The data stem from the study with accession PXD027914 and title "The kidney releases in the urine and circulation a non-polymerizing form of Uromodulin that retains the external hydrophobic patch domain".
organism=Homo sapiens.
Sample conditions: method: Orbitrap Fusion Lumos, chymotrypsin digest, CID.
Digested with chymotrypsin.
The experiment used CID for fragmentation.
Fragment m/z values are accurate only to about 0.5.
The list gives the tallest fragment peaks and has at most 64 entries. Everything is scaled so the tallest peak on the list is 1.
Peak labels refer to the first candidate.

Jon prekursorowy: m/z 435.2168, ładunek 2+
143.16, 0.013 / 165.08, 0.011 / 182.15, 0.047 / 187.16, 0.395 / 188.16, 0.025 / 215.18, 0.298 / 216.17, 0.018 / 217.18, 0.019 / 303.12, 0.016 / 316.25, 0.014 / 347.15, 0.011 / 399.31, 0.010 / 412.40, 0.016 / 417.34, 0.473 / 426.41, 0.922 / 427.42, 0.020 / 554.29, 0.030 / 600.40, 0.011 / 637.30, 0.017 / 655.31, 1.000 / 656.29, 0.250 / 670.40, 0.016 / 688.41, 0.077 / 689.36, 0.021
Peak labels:
| m/z | ion |
|---|---|
| 182.15 | y1 +Y |
| 554.29 | y4 +KDE |
| 655.31 | y5 +T |
| 215.18 | b2 +TL |
| 688.41 | b6 |
| 670.40 | b6-H2O |
| 187.16 | a2 |
| 426.41 | prec-H2O 2+ |
| 656.29 | y5 13C |
| 689.36 | b6 13C |
Match: TLTKDEY
Estimated confidence: 99%
Elemental formula: C38H60N8O15
Theoretical neutral mass: 868.4178 Da
Mass error: +1.4 ppm
Intensity explained: 82%
Order not fixed by the main ion series: T1-L2, K4-E6